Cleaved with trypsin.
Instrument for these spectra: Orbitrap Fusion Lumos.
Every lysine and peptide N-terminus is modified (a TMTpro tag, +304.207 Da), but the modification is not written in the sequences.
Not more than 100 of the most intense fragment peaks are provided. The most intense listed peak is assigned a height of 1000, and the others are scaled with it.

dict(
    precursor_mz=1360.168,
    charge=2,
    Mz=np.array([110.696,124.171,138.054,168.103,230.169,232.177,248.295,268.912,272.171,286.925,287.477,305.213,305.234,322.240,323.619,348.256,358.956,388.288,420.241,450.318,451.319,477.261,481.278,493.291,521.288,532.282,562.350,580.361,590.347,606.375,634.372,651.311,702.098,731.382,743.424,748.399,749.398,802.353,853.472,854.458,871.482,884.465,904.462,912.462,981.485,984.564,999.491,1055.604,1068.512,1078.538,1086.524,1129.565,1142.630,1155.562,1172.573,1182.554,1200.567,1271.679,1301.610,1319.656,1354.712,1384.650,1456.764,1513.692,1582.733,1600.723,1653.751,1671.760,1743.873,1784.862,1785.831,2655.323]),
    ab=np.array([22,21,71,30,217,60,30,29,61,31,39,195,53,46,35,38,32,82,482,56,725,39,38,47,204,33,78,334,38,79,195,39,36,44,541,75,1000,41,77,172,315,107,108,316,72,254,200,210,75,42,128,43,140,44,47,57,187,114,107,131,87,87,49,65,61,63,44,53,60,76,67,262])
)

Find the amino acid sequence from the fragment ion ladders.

The neutral mass is 2718.321 Da for the 2+ precursor at m/z 1360.168.

y series, C-terminal end first, starting from the mass of water plus a proton (19.018):
y1 451.319: +432.301 = K(+304.21)
y2 580.361: +129.042 = E
y3 743.424: +163.063 = Y
y4 871.482: +128.058 = Q
y5 984.564: +113.082 = L/I
y6 1055.604: +71.040 = A
y7 1142.630: +87.026 = S
y8 1271.679: +129.049 = E
Gap between the last y ion and the whole peptide (MH+): 1447.65 = residues left unassigned

b ladder (N-terminus first), start = proton (1.007):
b1 420.241: +419.234 = D with the terminal +304.21
b2 521.288: +101.047 = T
b3 634.372: +113.084 = L/I
b4 749.398: +115.026 = D
b5 912.462: +163.064 = Y
b6 999.491: +87.029 = S
b7 1086.524: +87.033 = S
b8 1200.567: +114.043 = N
b9 1301.610: +101.043 = T

Across the two ladders, b 1301.610 to the complement of y 1271.679: 147.05 = M(+15.99)

DTLDYSSNTM(ox)ESALQYEK, calculated mass 2718.319 Da, is the peptide that was matched. The steps do not tell L from I, so the letters chosen there are not shown by the ladders.

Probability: 99%
Assigned peaks:
- 305.213: tag ion
- 420.241: b1
- 451.319: y1
- 493.291: a2
- 521.288: b2
- 562.350: y2-18
- 580.361: y2
- 606.375: a3
- 634.372: b3
- 731.382: b4-18
- 743.424: y3
- 749.398: b4
- 853.472: y4-18
- 854.458: y4-17
- 871.482: y4
- 884.465: a5
- 912.462: b5
- 981.485: b6-18
- 984.564: y5
- 999.491: b6
- 1055.604: y6
- 1068.512: b7-18
- 1086.524: b7
- 1142.630: y7
- 1172.573: a8
- 1182.554: b8-18
- 1200.567: b8
- 1271.679: y8
- 1301.610: b9
- 1354.712: y9-64
- 1384.650: b10-64
- 1513.692: b11-64
- 1600.723: b12-64
- 1671.760: b13-64
- 1743.873: y13-64